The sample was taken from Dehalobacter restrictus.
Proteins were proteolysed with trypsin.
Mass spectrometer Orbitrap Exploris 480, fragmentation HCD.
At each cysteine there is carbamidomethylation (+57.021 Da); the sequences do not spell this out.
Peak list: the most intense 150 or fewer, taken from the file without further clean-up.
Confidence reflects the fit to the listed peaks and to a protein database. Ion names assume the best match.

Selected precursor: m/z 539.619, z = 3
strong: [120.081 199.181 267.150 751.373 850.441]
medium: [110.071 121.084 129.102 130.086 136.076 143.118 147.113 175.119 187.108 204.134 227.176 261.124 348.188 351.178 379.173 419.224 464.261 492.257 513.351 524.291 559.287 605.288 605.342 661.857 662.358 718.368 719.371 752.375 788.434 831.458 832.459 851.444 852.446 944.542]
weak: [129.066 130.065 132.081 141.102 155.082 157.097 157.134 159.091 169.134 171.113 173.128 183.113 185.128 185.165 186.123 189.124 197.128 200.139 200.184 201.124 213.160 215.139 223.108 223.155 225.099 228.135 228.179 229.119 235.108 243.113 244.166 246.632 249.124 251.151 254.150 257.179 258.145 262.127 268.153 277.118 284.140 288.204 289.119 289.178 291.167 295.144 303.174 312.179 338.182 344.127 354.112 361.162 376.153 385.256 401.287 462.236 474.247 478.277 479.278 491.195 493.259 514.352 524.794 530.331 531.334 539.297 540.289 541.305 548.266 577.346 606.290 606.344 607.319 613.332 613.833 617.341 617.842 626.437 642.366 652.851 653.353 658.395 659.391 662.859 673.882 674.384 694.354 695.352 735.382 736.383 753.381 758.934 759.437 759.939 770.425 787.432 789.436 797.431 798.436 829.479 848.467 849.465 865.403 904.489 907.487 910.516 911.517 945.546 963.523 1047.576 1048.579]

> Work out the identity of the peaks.
  110.071 imm. H
  120.081 imm. F
  121.084 imm. F M+1
  129.066 internal AG
  129.102 y1-H2O
  130.086 y1-NH3
  143.118 internal LG-CO
  147.113 y1
  155.082 internal PG
  171.113 internal LG
  186.123 y2-H2O
  187.108 y2-NH3
  199.181 internal LI-CO
  200.184 internal LI-CO M+1
  204.134 y2
  223.155 internal HL-CO
  225.099 internal SH
  227.176 internal LI
  228.179 internal LI M+1
  251.151 internal HL
  267.150 a2
  268.153 a2 M+1
  291.167 y3
  295.144 b2
  338.182 internal SHL
  348.188 y4
  351.178 y8-NH3++
  379.173 internal PGSH
  419.224 y5
  464.261 y10-NH3++
  492.257 internal PGSHL
  493.259 internal PGSHL M+1
  541.305 y11++
  548.266 y6
  605.288 y7
  605.342 internal PGSHLI
  606.290 y7 M+1
  606.344 internal PGSHLI M+1
  613.332 y13++
  613.833 y13++ M+1
  652.851 y14-H2O++
  653.353 y14-H2O++ M+1
  661.857 y14++
  662.358 y14++ M+1
  662.859 y14++ M+2
  718.368 y8
  719.371 y8 M+1
  831.458 y9
  832.459 y9 M+1
  944.542 y10
  945.546 y10 M+1

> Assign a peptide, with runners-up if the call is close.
{"FFPGSHLILGEAGSGK": 0.99}